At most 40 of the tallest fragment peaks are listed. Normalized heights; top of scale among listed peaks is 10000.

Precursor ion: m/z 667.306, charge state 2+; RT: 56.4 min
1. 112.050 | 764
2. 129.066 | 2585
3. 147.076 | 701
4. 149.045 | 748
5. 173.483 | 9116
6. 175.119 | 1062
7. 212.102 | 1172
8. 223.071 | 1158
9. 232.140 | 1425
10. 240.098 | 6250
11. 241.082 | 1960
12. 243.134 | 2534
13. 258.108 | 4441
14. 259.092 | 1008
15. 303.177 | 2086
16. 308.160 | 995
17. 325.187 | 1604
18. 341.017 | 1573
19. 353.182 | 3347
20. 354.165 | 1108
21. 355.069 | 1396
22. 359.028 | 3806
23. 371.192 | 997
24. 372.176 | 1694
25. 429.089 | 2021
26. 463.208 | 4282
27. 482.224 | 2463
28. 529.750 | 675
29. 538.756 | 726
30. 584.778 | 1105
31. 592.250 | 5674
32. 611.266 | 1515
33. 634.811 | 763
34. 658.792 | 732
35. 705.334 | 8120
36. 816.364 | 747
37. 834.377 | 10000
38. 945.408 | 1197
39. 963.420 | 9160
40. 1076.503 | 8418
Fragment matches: 175.119 = y1 +R, 232.140 = y2 +G, 303.177 = y3 +A, 463.208 = y4 +C(cam), 592.250 = y5 +E, 705.334 = y6 +L, 834.377 = y7 +E, 963.420 = y8 +E, 1076.503 = y9 +L, 538.756 = y9++, 258.108 = b2 +EQ, 371.192 = b3 +L, 816.364 = y7-H2O, 945.408 = y8-H2O, 529.750 = y9-H2O++, 240.098 = b2-H2O, 241.082 = b2-NH3, 353.182 = b3-H2O, 354.165 = b3-NH3, 482.224 = b4-H2O, 611.266 = b5-H2O, 658.792 = precursor-NH3++, 129.066 = int. AG, 243.134 = int. LE, 259.092 = int. EE, 372.176 = int. LEE
Proposed peptide: EQLEELEC(cam)AGR
Reliability: 0.99
Chemical formula: C53H88N16O22S
Matched intensity: 76%
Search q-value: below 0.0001
Protein match: Obg-like ATPase 1 (CHLRE_02g104900v5, A8I495)
Taxon: Chlamydomonas reinhardtii
Precursor neutral mass: 1332.597 Da

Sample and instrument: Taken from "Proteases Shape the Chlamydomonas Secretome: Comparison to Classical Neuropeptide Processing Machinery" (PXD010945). The specimen is from Chlamydomonas reinhardtii. Recorded for this sample: material: soluble secretome of mating gametes; extract: SDS-PAGE gel slice, tryptic digest. The digestion used trypsin. Fragment spectra were generated by HCD and measured on Orbitrap Fusion.